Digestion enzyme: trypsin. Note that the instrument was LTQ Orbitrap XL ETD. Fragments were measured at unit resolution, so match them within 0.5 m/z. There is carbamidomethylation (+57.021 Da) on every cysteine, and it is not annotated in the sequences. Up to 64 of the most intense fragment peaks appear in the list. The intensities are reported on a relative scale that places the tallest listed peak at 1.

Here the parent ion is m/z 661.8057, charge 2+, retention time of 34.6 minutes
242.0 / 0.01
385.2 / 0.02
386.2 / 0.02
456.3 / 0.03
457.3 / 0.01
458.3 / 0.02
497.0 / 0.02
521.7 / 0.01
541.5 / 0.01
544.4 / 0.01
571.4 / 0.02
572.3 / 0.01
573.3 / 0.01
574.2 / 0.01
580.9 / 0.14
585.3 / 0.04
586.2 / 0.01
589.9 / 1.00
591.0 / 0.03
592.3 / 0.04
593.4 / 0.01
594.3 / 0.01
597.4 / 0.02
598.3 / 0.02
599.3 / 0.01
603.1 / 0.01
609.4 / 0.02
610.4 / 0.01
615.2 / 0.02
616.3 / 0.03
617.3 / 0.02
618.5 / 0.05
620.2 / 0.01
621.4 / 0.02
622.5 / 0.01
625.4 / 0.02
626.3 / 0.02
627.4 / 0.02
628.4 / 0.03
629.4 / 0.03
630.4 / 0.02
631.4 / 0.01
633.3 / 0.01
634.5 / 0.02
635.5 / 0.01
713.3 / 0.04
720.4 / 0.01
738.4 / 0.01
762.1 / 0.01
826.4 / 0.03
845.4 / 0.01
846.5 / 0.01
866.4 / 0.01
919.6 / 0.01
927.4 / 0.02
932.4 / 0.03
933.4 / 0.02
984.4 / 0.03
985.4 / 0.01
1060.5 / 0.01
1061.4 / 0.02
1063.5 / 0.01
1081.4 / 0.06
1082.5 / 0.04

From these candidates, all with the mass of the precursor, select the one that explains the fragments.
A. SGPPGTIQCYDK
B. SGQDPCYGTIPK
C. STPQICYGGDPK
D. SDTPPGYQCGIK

SGPPGTIQCYDK, candidate A. Matched b and y ions by option: 14 for A, 3 for B, 1 for C and 3 for D.

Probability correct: 99%
Marked peaks: y10-18^2+ = 580.9; y4 = 585.3; y4 isotope = 586.2; y10^2+ = 589.9; b7-18 = 592.3; b7-18 isotope = 593.4; y11^2+ = 618.5; y5 = 713.3; y6 = 826.4; y7 = 927.4; y8 = 984.4; y8 isotope = 985.4; b10 = 1061.4; y9 = 1081.4; y9 isotope = 1082.5